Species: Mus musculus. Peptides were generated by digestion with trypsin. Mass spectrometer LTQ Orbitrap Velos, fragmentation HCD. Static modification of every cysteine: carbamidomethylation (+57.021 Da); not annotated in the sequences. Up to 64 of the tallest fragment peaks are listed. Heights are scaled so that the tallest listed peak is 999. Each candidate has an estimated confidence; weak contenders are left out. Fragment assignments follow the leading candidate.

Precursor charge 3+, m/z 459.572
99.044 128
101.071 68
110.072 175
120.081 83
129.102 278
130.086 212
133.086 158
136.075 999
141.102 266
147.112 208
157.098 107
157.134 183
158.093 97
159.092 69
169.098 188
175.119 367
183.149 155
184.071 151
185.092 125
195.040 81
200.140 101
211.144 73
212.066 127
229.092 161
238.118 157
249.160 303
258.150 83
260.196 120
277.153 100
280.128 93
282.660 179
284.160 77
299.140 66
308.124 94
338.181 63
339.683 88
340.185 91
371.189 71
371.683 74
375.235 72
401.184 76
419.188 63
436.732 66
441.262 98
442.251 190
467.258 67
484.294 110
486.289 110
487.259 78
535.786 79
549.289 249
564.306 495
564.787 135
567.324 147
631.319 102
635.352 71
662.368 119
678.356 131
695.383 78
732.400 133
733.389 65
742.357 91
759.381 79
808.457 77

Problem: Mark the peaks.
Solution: {"147.112": "y1", "260.196": "y2", "484.294": "y4", "631.319": "y5", "759.381": "y6", "436.732": "y7++", "229.092": "b2", "129.102": "y1-H2O", "130.086": "y1-NH3", "467.258": "y4-NH3", "567.324": "y5-CH4SO", "695.383": "y6-CH4SO", "742.357": "y6-NH3", "371.189": "y6-H2O++", "371.683": "y6-NH3++", "212.066": "b2-NH3", "338.181": "internal SHL", "101.071": "imm(Q)", "110.072": "imm(H)", "136.075": "imm(Y)"}

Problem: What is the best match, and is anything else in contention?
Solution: NNLYLQM[Oxidation]SHLK, 99%